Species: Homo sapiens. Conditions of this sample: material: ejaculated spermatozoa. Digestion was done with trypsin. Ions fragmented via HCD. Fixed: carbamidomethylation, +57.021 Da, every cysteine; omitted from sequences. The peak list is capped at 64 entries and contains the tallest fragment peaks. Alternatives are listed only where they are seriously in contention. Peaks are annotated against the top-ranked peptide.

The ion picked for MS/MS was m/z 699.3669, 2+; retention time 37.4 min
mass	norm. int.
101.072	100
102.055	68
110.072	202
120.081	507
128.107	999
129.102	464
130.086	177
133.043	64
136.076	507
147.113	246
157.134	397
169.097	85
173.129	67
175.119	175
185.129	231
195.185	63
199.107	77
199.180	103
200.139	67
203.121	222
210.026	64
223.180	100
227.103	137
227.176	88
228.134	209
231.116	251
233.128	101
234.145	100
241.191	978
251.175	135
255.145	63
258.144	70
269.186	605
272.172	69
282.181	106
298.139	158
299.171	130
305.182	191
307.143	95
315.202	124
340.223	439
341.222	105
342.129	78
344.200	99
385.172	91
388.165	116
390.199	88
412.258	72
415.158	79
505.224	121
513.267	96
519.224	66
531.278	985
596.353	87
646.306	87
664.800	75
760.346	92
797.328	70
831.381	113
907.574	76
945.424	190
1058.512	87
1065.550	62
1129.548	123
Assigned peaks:
| m/z | ion |
|---|---|
| 147.113 | y1 +K |
| 234.145 | y2 +S |
| 305.182 | y3 +A |
| 531.278 | y5 +PE |
| 646.306 | y6 +D |
| 760.346 | y7 +N |
| 831.381 | y8 +A |
| 945.424 | y9 +N |
| 1058.512 | y10 +I |
| 1129.548 | y11 +A |
| 269.186 | b2 +[+42.0106]-LI |
| 340.223 | b3 +A |
| 129.102 | y1-H2O |
| 130.086 | y1-NH3 |
| 513.267 | y5-H2O |
| 251.175 | b2-H2O |
| 128.107 | a1 |
| 241.191 | a2 |
| 157.134 | internal IA-CO |
| 185.129 | internal IA |
| 199.107 | internal PE-CO |
| 200.139 | internal IN-CO |
| 227.103 | internal PE |
| 228.134 | internal IN |
| 298.139 | internal PEA |
| 299.171 | internal AIN |
| 342.129 | internal DPE |
| 385.172 | internal PEAS |
| 412.258 | internal IAIN |
| 415.158 | internal NAND |
| 102.055 | E immonium |
Proposed sequence: [+42.0106]-LIAINANDPEASK (99%)
Modified residues: acetylation on the N-terminus
Elemental formula: C60H100N16O22
Theoretical neutral mass: 1396.7198 Da
Error: -0.4 ppm
Matched intensity: 65%
Backbone bonds with an ion: 10 of 12
Protein: Inorganic pyrophosphatase 2, mitochondrial (PPA2, Q9H2U2)
Position in protein: 204-216
Taxon: Homo sapiens
Residues whose order the peaks leave open: L1-I2, P9-E10